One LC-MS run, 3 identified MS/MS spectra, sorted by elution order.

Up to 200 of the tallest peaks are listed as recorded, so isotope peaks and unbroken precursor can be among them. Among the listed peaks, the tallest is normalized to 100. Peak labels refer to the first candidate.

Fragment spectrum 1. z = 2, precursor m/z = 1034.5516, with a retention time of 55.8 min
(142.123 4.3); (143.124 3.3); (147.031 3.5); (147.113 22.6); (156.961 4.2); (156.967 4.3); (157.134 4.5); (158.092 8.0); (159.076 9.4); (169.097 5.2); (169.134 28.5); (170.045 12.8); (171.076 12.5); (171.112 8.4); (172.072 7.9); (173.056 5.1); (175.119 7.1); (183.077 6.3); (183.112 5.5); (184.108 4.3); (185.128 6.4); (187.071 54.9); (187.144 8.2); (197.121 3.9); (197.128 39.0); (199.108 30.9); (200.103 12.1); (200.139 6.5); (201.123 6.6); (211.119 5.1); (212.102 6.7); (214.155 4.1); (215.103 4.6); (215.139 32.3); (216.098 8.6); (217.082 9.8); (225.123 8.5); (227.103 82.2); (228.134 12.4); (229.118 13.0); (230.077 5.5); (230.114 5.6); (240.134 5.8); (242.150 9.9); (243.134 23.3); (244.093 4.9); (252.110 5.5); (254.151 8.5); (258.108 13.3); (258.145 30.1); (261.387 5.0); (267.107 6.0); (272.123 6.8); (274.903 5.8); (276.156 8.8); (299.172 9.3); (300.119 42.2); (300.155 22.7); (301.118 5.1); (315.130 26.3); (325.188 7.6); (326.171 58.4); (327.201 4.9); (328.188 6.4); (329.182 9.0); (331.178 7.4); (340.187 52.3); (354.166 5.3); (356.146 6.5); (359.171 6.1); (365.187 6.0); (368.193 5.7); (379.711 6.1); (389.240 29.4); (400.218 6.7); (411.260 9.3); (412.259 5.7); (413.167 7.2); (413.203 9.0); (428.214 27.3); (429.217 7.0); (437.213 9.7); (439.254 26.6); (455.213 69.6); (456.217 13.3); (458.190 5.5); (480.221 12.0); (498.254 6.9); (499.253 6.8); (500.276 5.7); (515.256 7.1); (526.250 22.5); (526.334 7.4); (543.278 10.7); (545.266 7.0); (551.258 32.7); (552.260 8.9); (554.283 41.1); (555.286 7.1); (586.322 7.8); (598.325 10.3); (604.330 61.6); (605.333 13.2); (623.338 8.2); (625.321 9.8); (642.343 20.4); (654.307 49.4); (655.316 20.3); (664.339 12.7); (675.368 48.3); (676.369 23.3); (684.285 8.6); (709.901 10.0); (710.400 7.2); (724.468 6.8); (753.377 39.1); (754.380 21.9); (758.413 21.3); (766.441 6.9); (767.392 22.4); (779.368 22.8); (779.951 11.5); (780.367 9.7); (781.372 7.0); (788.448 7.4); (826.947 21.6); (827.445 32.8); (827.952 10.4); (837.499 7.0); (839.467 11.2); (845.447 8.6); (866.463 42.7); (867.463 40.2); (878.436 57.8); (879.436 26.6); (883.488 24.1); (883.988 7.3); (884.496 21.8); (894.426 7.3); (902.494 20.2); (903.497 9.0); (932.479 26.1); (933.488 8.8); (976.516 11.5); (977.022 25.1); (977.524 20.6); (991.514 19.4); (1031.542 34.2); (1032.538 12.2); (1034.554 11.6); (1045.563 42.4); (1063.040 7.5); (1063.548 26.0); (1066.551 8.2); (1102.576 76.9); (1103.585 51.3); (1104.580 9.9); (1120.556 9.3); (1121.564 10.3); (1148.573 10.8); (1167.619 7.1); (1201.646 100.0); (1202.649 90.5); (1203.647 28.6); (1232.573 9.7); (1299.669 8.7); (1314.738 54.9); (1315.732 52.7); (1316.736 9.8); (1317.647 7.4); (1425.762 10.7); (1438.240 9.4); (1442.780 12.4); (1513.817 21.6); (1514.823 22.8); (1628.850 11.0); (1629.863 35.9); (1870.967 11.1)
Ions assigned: 147.11 -> y1 +K | 276.16 -> y2 +E | 389.24 -> y3 +L | 604.33 -> y5 +SQ | 675.37 -> y6 +A | 788.45 -> y7 +I | 902.49 -> y8 +N | 1031.54 -> y9 +E | 1102.58 -> y10 +A | 1201.65 -> y11 +V | 1314.74 -> y12 +I | 1442.78 -> y13 +Q | 1513.82 -> y14 +A | 1628.85 -> y15 +D | 1870.97 -> y17 +EL | 197.13 -> b2 +VP | 326.17 -> b3 +E | 439.25 -> b4 +L | 554.28 -> b5 +D | 625.32 -> b6 +A | 753.38 -> b7 +Q | 866.46 -> b8 +I | 258.15 -> y2-H2O | 500.28 -> y4-NH3 | 586.32 -> y5-H2O | 543.28 -> y10-NH3++ | 1425.76 -> y13-NH3 | 1148.57 -> b11-NH3 | 169.13 -> a2 | 411.26 -> a4 | 299.17 -> int NIA | 300.16 -> int LDA | 315.13 -> int DAQ | 329.18 -> int SQL | 340.19 -> int PEL | 400.22 -> int IASQ | 412.26 -> int AQIV | 428.21 -> int LDAQ | 455.21 -> int PELD | 526.25 -> int PELDA | 654.31 -> int PELDAQ | 429.22 -> int LDAQ 13C | 456.22 -> int PELD 13C | 555.29 -> b5 13C | 605.33 -> y5 13C | 655.32 -> int PELDAQ 13C | 676.37 -> y6 13C | 754.38 -> b7 13C | 867.46 -> b8 13C | 903.50 -> y8 13C | 1032.54 -> y9 13C | 1103.59 -> y10 13C | 1104.58 -> y10 13C2 | 1202.65 -> y11 13C | 1203.65 -> y11 13C2 | 1315.73 -> y12 13C | 1316.74 -> y12 13C2 | 1514.82 -> y14 13C | 1629.86 -> y15 13C
Sequences that fit: {"VPELDAQIVAENIASQLEK at M+1": "near certain"}
Formula: C90H151N23O32
Calculated monoisotopic mass: 2066.0895 Da
Bonds covered: 16 of 18
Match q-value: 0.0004

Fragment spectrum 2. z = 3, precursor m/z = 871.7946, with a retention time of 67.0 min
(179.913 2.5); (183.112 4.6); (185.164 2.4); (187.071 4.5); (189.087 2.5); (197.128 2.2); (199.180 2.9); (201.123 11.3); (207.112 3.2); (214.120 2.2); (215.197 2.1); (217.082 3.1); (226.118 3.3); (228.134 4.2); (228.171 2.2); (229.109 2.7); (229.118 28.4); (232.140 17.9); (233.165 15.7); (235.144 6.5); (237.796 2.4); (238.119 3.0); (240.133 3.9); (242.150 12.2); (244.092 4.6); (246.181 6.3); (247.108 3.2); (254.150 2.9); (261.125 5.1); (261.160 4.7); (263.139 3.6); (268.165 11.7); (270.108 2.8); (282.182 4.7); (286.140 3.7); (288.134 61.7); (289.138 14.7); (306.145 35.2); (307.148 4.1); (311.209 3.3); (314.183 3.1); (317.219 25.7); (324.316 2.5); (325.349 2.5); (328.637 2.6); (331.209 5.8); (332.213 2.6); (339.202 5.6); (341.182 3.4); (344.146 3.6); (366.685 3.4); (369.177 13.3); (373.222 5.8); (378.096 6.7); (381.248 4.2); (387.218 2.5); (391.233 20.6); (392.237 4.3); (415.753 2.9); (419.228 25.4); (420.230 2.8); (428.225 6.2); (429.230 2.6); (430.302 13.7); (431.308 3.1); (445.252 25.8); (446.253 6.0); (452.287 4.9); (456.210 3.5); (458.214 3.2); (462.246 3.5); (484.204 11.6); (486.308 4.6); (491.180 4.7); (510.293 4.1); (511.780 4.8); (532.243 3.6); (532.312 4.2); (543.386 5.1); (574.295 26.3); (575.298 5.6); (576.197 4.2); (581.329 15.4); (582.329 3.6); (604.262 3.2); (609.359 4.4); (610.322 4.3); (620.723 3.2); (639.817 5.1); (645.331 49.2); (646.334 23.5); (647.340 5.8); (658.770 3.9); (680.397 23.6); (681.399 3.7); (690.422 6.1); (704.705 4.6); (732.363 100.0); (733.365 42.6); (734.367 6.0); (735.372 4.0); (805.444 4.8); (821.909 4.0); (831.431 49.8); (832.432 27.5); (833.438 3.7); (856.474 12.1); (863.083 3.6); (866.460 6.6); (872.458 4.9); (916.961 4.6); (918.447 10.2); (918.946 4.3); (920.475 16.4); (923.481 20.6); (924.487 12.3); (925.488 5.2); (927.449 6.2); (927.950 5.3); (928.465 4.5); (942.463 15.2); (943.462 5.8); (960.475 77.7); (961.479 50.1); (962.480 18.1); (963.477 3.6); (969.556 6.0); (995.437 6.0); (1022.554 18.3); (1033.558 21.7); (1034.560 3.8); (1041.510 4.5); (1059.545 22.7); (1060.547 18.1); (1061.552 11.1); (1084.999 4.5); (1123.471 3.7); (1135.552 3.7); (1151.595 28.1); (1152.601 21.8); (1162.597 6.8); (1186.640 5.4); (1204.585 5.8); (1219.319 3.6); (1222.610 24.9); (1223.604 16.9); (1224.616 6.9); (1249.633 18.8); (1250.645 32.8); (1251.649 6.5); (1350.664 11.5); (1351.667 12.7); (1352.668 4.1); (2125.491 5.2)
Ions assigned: 246.18 -> y2 +VK | 317.22 -> y3 +A | 430.30 -> y4 +I | 543.39 -> y5 +I | 690.42 -> y6 +M(+15.99) | 805.44 -> y7 +D | 920.48 -> y8 +D | 1033.56 -> y9 +L | 1162.60 -> y10 +E | 1249.63 -> y11 +S | 240.13 -> b3 +APA | 339.20 -> b4 +V | 452.29 -> b5 +L | 581.33 -> b6 +E | 680.40 -> b7 +V | 866.46 -> b9 +GE | 923.48 -> b10 +G | 1022.55 -> b11 +V | 1151.60 -> b12 +E | 228.17 -> y2-H2O | 856.47 -> y8-CH4SO | 969.56 -> y9-CH4SO | 311.21 -> a4 | 244.09 -> int GEG | 268.17 -> int PAV | 286.14 -> int EVG | 344.15 -> int LDD | 378.10 -> int DDM(+15.99) | 381.25 -> int PAVL | 491.18 -> int LDDM(+15.99) | 510.29 -> int PAVLE | 609.36 -> int PAVLEV | 431.31 -> y4 13C | 582.33 -> b6 13C | 681.40 -> b7 13C | 924.49 -> b10 13C | 925.49 -> b10 13C2 | 1034.56 -> y9 13C | 1152.60 -> b12 13C | 1250.65 -> y11 13C | 1251.65 -> y11 13C2
Sequences that fit: {"APAVLEVGEGVEVLSELDDM(+15.99)IIAVK at M+1": "near certain"}
Formula: C115H194N26O40S
Calculated monoisotopic mass: 2611.3666 Da
Bonds covered: 19 of 24
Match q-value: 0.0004

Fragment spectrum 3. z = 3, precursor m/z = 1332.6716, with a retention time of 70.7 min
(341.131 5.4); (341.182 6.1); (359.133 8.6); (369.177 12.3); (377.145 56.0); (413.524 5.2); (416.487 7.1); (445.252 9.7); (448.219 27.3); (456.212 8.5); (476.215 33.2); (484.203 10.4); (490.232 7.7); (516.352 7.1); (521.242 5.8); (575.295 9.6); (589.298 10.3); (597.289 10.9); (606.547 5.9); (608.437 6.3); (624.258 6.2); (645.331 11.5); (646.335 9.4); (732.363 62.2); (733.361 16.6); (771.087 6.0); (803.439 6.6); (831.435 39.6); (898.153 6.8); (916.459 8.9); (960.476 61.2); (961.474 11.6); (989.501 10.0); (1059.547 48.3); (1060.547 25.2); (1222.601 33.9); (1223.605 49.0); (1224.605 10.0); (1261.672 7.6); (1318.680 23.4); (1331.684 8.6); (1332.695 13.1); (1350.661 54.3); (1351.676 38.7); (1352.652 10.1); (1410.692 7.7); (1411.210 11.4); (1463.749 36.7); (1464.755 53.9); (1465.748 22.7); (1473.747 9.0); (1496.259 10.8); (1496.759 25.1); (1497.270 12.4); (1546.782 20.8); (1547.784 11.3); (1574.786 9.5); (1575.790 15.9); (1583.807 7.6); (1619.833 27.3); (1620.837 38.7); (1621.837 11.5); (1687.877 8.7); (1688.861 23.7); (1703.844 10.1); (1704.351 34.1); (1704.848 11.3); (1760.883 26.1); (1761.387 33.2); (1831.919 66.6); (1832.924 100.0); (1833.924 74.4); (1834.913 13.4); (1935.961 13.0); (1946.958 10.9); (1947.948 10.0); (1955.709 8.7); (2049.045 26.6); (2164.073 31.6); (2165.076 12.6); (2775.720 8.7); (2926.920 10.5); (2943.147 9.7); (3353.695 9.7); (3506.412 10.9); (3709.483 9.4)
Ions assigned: 445.25 -> y4 | 645.33 -> y6 +AE | 732.36 -> y7 +S | 831.44 -> y8 +V | 960.48 -> y9 +E | 1059.55 -> y10 +V | 1222.60 -> y11 +Y | 1350.66 -> y12 +Q | 1463.75 -> y13 +I | 1619.83 -> y15 +GV | 1831.92 -> y17 +PD | 916.46 -> y17++ | 1946.96 -> y18 +D | 1410.69 -> y26++ | 1703.84 -> y32++ | 377.15 -> b3 +NFD | 476.22 -> b4 +V | 589.30 -> b5 +L | 1935.96 -> b18 | 2049.05 -> b19 +I | 2164.07 -> b20 +D | 359.13 -> b3-H2O | 448.22 -> a4 | 369.18 -> int PDGV | 646.34 -> y6 13C | 733.36 -> y7 13C | 961.47 -> y9 13C | 1060.55 -> y10 13C | 1223.61 -> y11 13C | 1224.61 -> y11 13C2 | 1351.68 -> y12 13C | 1464.76 -> y13 13C | 1465.75 -> y13 13C2 | 1620.84 -> y15 13C | 1621.84 -> y15 13C2 | 1704.35 -> y32++ 13C | 1704.85 -> y32++ 13C2 | 1832.92 -> y17 13C | 1833.92 -> y17 13C2 | 1834.91 -> y17 13C3 | 1947.95 -> y18 13C | 2165.08 -> b20 13C
Sequences that fit: {"NFDVLN(+0.98)EATGLADRGTFIIDPDGVIQYVEVSAENVGR at M+1": "very likely"}
Formula: C175H272N46O61
Calculated monoisotopic mass: 3993.9596 Da
Bonds covered: 17 of 36

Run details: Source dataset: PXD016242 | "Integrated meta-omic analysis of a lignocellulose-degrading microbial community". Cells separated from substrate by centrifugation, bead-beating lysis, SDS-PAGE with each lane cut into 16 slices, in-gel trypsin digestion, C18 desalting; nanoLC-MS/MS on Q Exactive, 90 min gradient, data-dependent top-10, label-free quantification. Recorded for this sample: organism: SEM1b microbial consortium (Ruminiclostridium thermocellum, Coprothermobacter proteolyticus, Methanothermobacter thermautotrophicus and others); material: cells from culture; medium: spruce cellulose medium; time: 13 h. Enzyme: trypsin. Instrument = Q Exactive; fragmentation = HCD.